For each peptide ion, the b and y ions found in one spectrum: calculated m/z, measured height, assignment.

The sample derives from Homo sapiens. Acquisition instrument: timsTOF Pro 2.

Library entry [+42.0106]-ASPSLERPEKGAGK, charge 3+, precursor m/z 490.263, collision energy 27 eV
421.7458	38	y8++
460.2878	4	y5
486.2671	45	y9++
498.2558	60	b5
542.8091	29	y10++
586.3251	41	y11++
634.8515	100	y12++
678.3675	35	y13++
686.3832	33	y7
842.4843	20	y8
971.5269	21	y9

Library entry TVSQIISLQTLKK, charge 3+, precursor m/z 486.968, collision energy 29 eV
275.2078	57	y2
529.2980	54	b5
617.3981	55	y5
730.4822	34	y6
817.5142	100	y7
930.5983	35	y8
1043.6823	46	y9

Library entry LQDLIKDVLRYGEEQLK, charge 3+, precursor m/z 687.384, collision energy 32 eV
357.1768	44	b3
470.2609	100	b4
617.8431	34	y10++
675.3566	8	y11++
679.3956	98	b11++
703.3621	61	y6
711.4399	63	b6
739.4041	89	y12++
772.4276	50	b13++
795.9461	63	y13++
826.4669	46	b7
836.9489	72	b14++
852.4882	80	y14++
910.0016	51	y15++
925.5353	63	b8
974.0309	94	y16++
1234.6790	54	y10
1349.7059	69	y11

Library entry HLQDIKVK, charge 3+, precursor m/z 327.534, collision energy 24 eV
246.1812	31	y2
251.1503	43	b2
374.2762	87	y3
379.2088	32	b3
487.3603	16	y4
494.2358	100	b4
602.3872	26	y5
730.4457	29	y6

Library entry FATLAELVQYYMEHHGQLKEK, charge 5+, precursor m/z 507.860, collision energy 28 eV
433.2445	39	b4
488.7698	100	y8++
633.3243	42	b6
702.4145	60	y6
746.4083	73	b7
839.4734	41	y7
845.9039	67	y13++
976.5323	28	y8
1105.5748	17	y9

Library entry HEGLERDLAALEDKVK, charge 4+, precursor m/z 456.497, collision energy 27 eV
267.1088	49	b2
324.1302	62	b3
374.2762	26	y3
419.1961	56	b7++
475.7382	84	b8++
489.3031	36	y4
511.2567	84	b9++
546.7753	90	b10++
566.2569	46	b5
603.3173	52	b11++
618.3457	100	y5
667.8386	33	b12++
725.3521	42	b13++
731.4298	43	y6
802.4669	12	y7
837.3849	20	b7
873.5040	4	y8
950.4690	37	b8
1021.5062	35	b9
1092.5432	30	b10

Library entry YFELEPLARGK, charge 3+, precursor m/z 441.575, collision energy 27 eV
311.1390	24	b2
385.7296	69	y7++
431.2725	70	y4
440.1816	58	b3
442.2716	100	y8++
544.3566	53	y5
553.2657	33	b4
560.2953	61	b9++
641.4093	89	y6
770.4519	35	y7
883.5359	30	y8
1012.5786	30	y9

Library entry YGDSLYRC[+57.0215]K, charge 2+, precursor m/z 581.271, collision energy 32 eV
307.1435	46	y2
336.1190	65	b3
423.1510	45	b4
463.2446	51	y3
536.2351	40	b5
626.3079	29	y4
739.3920	71	y5
826.4240	100	y6
855.3995	43	b7
941.4509	59	y7
998.4724	95	y8
1015.4302	36	b8

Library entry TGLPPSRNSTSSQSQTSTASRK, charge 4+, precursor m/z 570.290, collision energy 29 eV
390.2459	90	y3
562.3307	61	y5
649.3628	35	y6
750.4105	58	y7
878.4690	32	y8
1003.9962	100	y19++
1060.5382	53	y20++